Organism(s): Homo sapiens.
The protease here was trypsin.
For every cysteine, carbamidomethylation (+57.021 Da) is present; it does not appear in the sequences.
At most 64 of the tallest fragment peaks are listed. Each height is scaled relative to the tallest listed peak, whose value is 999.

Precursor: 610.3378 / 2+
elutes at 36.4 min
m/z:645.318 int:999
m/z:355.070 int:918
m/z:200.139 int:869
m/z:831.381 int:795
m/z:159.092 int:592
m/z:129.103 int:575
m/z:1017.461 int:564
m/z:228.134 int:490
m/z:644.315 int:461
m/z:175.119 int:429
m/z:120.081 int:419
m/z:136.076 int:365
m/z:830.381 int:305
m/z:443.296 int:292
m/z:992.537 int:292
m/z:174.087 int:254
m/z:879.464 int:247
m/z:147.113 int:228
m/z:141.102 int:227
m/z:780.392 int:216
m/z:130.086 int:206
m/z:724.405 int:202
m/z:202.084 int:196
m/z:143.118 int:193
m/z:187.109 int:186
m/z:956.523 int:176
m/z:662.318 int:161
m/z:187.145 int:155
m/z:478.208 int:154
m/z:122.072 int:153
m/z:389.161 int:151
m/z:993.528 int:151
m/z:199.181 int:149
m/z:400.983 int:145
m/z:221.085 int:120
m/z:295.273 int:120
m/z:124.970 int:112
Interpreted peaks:
147.113,y1 +K
780.392,y7
879.464,y8 +V
992.537,y9 +L
228.134,b2 +NI
129.103,y1-H2O
130.086,y1-NH3
200.139,a2
136.076,immonium Y
Possible peptides:
1. NILVGENYVAK, probability 0.90
Molecular formula: C55H90N14O17 | Theoretical neutral mass: 1218.6608 Da | Error: +0.2 ppm | Explained intensity: 28% | From protein: Angiopoietin-1 receptor (TEK, Q02763) | Residues: 969-979